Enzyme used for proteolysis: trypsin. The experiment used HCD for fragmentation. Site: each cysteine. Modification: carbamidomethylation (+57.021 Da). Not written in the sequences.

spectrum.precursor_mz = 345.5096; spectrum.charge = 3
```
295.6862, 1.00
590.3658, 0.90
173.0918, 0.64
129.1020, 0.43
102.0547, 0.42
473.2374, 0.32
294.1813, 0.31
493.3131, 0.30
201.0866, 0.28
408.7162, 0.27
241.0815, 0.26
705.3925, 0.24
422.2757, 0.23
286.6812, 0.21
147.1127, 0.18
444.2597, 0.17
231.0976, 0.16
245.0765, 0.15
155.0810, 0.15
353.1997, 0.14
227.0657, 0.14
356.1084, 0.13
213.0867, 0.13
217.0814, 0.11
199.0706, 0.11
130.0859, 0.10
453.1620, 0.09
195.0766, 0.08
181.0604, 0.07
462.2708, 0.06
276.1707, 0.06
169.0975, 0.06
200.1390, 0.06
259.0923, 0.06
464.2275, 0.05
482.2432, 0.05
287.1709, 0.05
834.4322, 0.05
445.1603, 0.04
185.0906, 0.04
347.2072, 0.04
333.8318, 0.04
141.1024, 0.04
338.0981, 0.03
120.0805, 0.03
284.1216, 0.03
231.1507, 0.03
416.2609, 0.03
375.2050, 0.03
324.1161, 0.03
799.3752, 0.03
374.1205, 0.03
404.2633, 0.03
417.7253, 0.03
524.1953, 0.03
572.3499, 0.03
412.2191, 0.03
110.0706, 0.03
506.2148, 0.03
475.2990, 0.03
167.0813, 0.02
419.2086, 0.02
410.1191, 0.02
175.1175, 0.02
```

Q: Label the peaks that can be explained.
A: y1 at 147.1127; y2 at 294.1813; y3 at 422.2757; y4 at 493.3131; y5 at 590.3658; y5++ at 295.6862; y6 at 705.3925; y6++ at 353.1997; y7 at 834.4322; y7++ at 417.7253; y8++ at 482.2432; b2 at 201.0866; b4 at 445.1603; y1-H2O at 129.1020; y1-NH3 at 130.0859; y2-H2O at 276.1707; y3-H2O at 404.2633; y4-H2O at 475.2990; y5-NH3++ at 287.1709; y7-H2O++ at 408.7162; y8-H2O++ at 473.2374; b5-H2O at 524.1953; a2 at 173.0918; internal PA-CO at 141.1024; internal PA at 169.0975; internal DP-CO at 185.0906; internal AK at 200.1390; internal DP at 213.0867; internal ED-CO at 217.0814; internal ED-H2O at 227.0657; internal EE-CO at 231.0976; internal EE-H2O at 241.0815; internal ED at 245.0765; internal EE at 259.0923; internal DPA at 284.1216; internal AKF at 347.2072; internal EED-H2O at 356.1084; internal EED at 374.1205; internal DPAK at 412.2191; internal PAKF at 444.2597; Imm-E at 102.0547; Imm-F at 120.0805

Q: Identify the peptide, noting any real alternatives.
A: {"AEEDPAKFK": 0.99}

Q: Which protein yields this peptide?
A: Phosphatidylinositol transfer protein alpha isoform (PITPNA, Q00169), residues 156 to 164.

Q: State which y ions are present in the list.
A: y1, y2, y3, y4, y5, y6, y7 and y8.

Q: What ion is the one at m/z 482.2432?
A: Peak at m/z 482.2432, assigned y8++: the last 8 residues (EEDPAKFK), charge 2+.

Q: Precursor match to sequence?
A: Computed m/z 345.5100, giving -1.0 ppm error.